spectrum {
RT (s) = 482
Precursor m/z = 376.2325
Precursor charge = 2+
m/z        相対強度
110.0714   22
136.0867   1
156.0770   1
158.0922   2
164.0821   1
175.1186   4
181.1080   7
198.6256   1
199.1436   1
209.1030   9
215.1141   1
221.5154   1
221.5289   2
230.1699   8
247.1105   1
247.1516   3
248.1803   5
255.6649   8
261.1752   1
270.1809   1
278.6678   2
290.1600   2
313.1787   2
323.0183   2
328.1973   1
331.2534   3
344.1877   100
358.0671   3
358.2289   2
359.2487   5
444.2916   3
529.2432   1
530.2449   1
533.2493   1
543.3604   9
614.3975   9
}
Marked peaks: 110.0714 (immonium H); 158.0922 (y1-NH3); 175.1186 (y1); 181.1080 (a2); 209.1030 (b2); 215.1141 (y2-NH3); 270.1809 (internal-AVV); 290.1600 (b3-H2O); 328.1973 (y3-NH3); 444.2916 (y4); 543.3604 (y5); 614.3975 (y6)
Peptide call: HAVVIGR, firm
Modified residues: none; Molecular formula: C33H58N12O8; Monoisotopic mass: 750.4501 Da; Mass error: +0.5 ppm; Share of listed intensity explained: 31%; Bonds covered: 4 of 6; Protein: Bifunctional protein FolD (folD, A0ABX6NIS6); Protein's organism: Oceanidesulfovibrio marinus; Measured neutral mass: 750.450 Da

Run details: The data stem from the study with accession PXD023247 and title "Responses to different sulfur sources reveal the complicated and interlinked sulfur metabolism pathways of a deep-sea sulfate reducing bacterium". The analysed material came from Oceanidesulfovibrio marinus. Experimental condition: run type: fraction series; strain: CS1; material: cells. The proteins were cleaved with trypsin. Fragment spectra were generated by HCD and measured on Q Exactive Plus.